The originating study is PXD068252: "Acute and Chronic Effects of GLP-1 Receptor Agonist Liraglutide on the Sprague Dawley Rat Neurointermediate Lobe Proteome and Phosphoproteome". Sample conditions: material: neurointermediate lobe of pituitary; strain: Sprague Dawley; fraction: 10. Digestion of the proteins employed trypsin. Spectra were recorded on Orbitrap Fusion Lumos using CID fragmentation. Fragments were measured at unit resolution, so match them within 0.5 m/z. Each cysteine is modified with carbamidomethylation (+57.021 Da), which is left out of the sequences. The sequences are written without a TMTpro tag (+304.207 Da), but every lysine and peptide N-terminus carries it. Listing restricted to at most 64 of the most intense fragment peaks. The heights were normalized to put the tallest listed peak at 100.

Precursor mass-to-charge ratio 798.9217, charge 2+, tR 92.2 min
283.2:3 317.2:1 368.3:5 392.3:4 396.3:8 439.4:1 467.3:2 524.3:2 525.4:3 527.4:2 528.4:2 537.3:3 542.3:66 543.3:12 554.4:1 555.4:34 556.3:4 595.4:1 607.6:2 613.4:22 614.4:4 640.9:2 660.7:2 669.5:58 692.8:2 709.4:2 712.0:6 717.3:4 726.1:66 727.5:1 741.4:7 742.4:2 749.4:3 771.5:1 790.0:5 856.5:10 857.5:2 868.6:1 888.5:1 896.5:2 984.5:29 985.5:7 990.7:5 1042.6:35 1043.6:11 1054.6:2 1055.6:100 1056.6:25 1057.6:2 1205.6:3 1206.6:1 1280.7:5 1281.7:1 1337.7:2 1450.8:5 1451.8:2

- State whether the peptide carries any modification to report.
  None.

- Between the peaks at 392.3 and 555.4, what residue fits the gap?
  Peak-to-peak difference 163.1; matches tyrosine (Y), residue mass 163.1.

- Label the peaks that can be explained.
  317.2	y3 +GLQ
542.3	y5 +PQ
613.4	y6 +A
741.4	y7 +Q
1042.6	y10 +PGF
1205.6	y11 +Y
392.3	b1 +S
555.4	b2 +Y
709.4	b4 +PG
856.5	b5 +F
984.5	b6 +Q
1055.6	b7 +A
1280.7	b9 +PQ
1337.7	b10 +G
1450.8	b11 +L
524.3	y5-H2O
525.4	y5-NH3
537.3	b2-H2O
527.4	a2
790.0	precursor-H2O²⁺
543.3	y5 isotope
556.3	b2 isotope
614.4	y6 isotope
742.4	y7 isotope
857.5	b5 isotope
985.5	b6 isotope
1043.6	y10 isotope
1056.6	b7 isotope
1206.6	y11 isotope
1281.7	b9 isotope
1451.8	b11 isotope

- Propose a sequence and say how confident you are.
  SYPGFQAPQGLQ [0.99]

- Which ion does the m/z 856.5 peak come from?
  The ion b5 gives the peak at m/z 856.5; it corresponds to the first 5 residues (SYPGF), charge 1+.

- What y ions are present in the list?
  y3, y5, y6, y7, y10 and y11.

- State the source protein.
  Secretogranin-1 (Chgb, O35314), residues 345 to 356.